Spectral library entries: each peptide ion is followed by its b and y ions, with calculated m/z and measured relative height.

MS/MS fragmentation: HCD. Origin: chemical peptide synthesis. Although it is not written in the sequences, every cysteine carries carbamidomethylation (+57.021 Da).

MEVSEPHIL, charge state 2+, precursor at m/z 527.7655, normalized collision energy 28
	132.102 / 12 <y1>
	245.186 / 28 <y2>
	261.090 / 1000 <b2>
	360.159 / 123 <b3>
	382.245 / 59 <y3>
	397.724 / 25 <y7++>
	405.676 / 65 <b7++>
	447.191 / 19 <b4>
	462.218 / 20 <b8++>
	479.298 / 515 <y4>
	576.233 / 12 <b5>
	608.340 / 55 <y5>
	673.286 / 3 <b6>
	695.372 / 408 <y6>
	794.441 / 648 <y7>
	810.345 / 33 <b7>
	923.483 / 213 <y8>

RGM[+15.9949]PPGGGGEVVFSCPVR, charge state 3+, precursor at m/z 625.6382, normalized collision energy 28
	175.119 / 87 <y1>
	309.655 / 13 <y5++>
	361.165 / 158 <b3>
	363.671 / 49 <b8++>
	371.240 / 139 <y3>
	383.189 / 70 <y6++>
	392.182 / 65 <b9++>
	432.723 / 24 <y7++>
	456.703 / 234 <b10++>
	506.237 / 230 <b11++>
	531.271 / 199 <y4>
	555.772 / 128 <b12++>
	612.292 / 19 <b6>
	618.303 / 484 <y5>
	629.306 / 51 <b13++>
	669.314 / 51 <b7>
	672.822 / 46 <b14++>
	726.335 / 79 <b8>
	765.371 / 1000 <y6>
	783.357 / 145 <b9>
	864.440 / 560 <y7>
	912.399 / 795 <b10>
	963.508 / 110 <y8>
	1011.468 / 441 <b11>
	1110.536 / 96 <b12>

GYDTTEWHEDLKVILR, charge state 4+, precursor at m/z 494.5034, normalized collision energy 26
	175.119 / 32 <y1>
	221.092 / 171 <b2>
	288.203 / 24 <y2>
	314.729 / 33 <y5++>
	336.119 / 64 <b3>
	371.271 / 466 <y6++>
	401.287 / 84 <y3>
	436.919 / 27 <y10+++>
	493.306 / 27 <y8++>
	500.355 / 312 <y4>
	513.616 / 237 <y12+++>
	547.298 / 328 <y13+++>
	561.835 / 272 <y9++>
	585.641 / 1000 <y14+++>
	628.450 / 66 <y5>
	654.875 / 393 <y10++>
	719.396 / 199 <y11++>
	769.920 / 466 <y12++>
	856.561 / 26 <y7>
	985.604 / 37 <y8>

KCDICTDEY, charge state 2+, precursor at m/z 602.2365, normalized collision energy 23
	182.081 / 1000 <y1>
	289.133 / 38 <b2>
	311.124 / 149 <y2>
	339.141 / 34 <b5++>
	389.665 / 18 <b6++>
	404.160 / 74 <b3>
	426.151 / 80 <y3>
	447.178 / 178 <b7++>
	511.700 / 239 <b8++>
	517.244 / 435 <b4>
	527.198 / 96 <y4>
	677.275 / 362 <b5>
	687.229 / 177 <y5>
	778.322 / 242 <b6>
	800.313 / 13 <y6>
	893.349 / 563 <b7>
	915.340 / 5 <y7>
	1022.392 / 971 <b8>

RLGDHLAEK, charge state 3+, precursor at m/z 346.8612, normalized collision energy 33
	147.113 / 325 <y1>
	270.192 / 41 <b2>
	276.155 / 396 <y2>
	290.154 / 322 <b5++>
	327.214 / 43 <b3>
	346.696 / 62 <b6++>
	347.193 / 206 <y3>
	382.214 / 38 <b7++>
	442.241 / 1000 <b4>
	460.277 / 62 <y4>
	579.300 / 536 <b5>

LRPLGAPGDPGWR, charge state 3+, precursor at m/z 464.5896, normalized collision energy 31
	175.119 / 136 <y1>
	258.140 / 225 <y4++>
	269.179 / 18 <b5++>
	270.192 / 60 <b2>
	304.698 / 39 <b6++>
	315.653 / 14 <y5++>
	344.164 / 5 <y6++>
	353.224 / 11 <b7++>
	361.198 / 21 <y2>
	392.690 / 326 <y7++>
	418.220 / 123 <y3>
	480.329 / 13 <b4>
	515.273 / 1000 <y4>
	537.351 / 214 <b5>
	608.388 / 674 <b6>
	630.299 / 50 <y5>
	687.321 / 158 <y6>
	762.462 / 41 <b8>
	784.374 / 83 <y7>
	877.489 / 140 <b9>

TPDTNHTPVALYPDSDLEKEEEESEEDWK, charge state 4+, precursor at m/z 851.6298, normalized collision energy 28
	147.113 / 47 <y1>
	199.108 / 37 <b2>
	314.135 / 17 <b3>
	333.192 / 370 <y2>
	333.646 / 43 <b6++>
	384.170 / 110 <b7++>
	432.696 / 21 <b8++>
	448.219 / 46 <y3>
	482.230 / 176 <b9++>
	517.749 / 487 <b10++>
	529.225 / 15 <b5>
	574.291 / 405 <b11++>
	577.262 / 49 <y4>
	655.822 / 80 <b12++>
	666.276 / 62 <y16+++>
	666.284 / 62 <b6>
	698.627 / 379 <y17+++>
	706.304 / 24 <y5>
	719.304 / 24 <y11++>
	752.982 / 121 <y18+++>
	767.332 / 142 <b7>
	783.826 / 12 <y12++>
	793.336 / 62 <y6>
	840.368 / 23 <y13++>
	847.378 / 51 <y21+++>
	879.729 / 35 <y22+++>
	897.881 / 19 <y14++>
	922.379 / 38 <y7>
	941.397 / 102 <y15++>
	963.453 / 50 <b9>
	998.911 / 87 <y16++>
	1034.490 / 206 <b10>
	1047.437 / 1000 <y17++>
	1051.422 / 33 <y8>
	1128.969 / 153 <y18++>
	1147.574 / 243 <b11>
	1180.464 / 29 <y9>
	1185.511 / 50 <y19++>
	1221.029 / 60 <y20++>
	1309.507 / 29 <y10>
	1310.638 / 111 <b12>
	1319.090 / 29 <y22++>
	1437.602 / 34 <y11>
	1566.644 / 13 <y12>

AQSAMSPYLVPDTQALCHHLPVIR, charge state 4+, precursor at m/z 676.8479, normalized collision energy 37
	175.119 / 320 <y1>
	200.103 / 260 <b2>
	287.135 / 94 <b3>
	288.203 / 94 <y2>
	358.172 / 61 <b4>
	367.737 / 42 <y6++>
	387.271 / 32 <y3>
	436.267 / 49 <y7++>
	484.324 / 1000 <y4>
	489.213 / 49 <b5>
	516.282 / 64 <y8++>
	552.959 / 83 <y14+++>
	572.824 / 61 <y9++>
	576.245 / 92 <b6>
	597.408 / 341 <y5>
	608.343 / 185 <y10++>
	672.372 / 53 <y11++>
	673.297 / 67 <b7>
	722.896 / 329 <y12++>
	734.467 / 424 <y6>
	780.409 / 185 <y13++>
	828.936 / 937 <y14++>
	836.361 / 151 <b8>
	871.526 / 297 <y7>
	878.470 / 128 <y15++>
	949.445 / 76 <b9>
	1031.557 / 337 <y8>
	1144.641 / 184 <y9>
	1215.678 / 164 <y10>
	1343.736 / 44 <y11>
	1444.784 / 26 <y12>
	1656.864 / 61 <y14>

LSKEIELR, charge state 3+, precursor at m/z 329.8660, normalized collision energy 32
	175.119 / 401 <y1>
	201.123 / 14 <b2>
	265.668 / 3 <y4++>
	288.203 / 722 <y2>
	329.218 / 7 <b3>
	394.237 / 66 <y6++>
	417.246 / 278 <y3>
	437.753 / 25 <y7++>
	458.261 / 51 <b4>
	530.330 / 480 <y4>
	659.372 / 1000 <y5>
	787.467 / 14 <y6>